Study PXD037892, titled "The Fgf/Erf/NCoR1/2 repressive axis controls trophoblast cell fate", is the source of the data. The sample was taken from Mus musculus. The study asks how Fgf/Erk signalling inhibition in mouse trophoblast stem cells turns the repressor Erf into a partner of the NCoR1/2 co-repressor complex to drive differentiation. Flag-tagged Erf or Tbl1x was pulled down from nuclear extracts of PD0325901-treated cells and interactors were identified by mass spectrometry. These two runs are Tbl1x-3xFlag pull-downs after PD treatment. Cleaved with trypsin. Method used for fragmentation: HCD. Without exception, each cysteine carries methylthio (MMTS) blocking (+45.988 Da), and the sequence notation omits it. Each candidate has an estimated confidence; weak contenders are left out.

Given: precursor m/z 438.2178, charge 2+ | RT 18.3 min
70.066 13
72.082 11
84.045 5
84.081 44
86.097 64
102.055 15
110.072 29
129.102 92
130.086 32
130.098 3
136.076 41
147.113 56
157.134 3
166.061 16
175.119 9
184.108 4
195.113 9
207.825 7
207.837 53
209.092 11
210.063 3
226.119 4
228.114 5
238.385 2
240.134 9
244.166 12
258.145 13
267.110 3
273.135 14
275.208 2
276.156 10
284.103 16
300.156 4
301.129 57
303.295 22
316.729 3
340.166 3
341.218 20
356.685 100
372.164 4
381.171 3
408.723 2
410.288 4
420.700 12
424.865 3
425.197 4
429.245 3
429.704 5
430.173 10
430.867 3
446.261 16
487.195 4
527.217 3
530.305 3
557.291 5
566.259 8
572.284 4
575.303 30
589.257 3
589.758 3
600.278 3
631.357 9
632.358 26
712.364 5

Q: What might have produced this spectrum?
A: YHEGIEK - 0.99

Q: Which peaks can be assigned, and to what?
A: imm(E-18) = 84.045, imm(K-17) = 84.081, imm(L/I) = 86.097, imm(E) = 102.055, imm(H) = 110.072, y1-18 = 129.102, y1-17 = 130.086, imm(Y) = 136.076, y1 = 147.113, y2-18 = 258.145, int. HE = 267.110, a2 = 273.135, y2 = 276.156, int. EGI = 300.156, b2 = 301.129, y6^2+ = 356.685, precursor-17^2+ = 429.704, b3 = 430.173, y4 = 446.261, b4 = 487.195, y5-18 = 557.291, a5 = 572.284, y5 = 575.303, b5 = 600.278, y6 = 712.364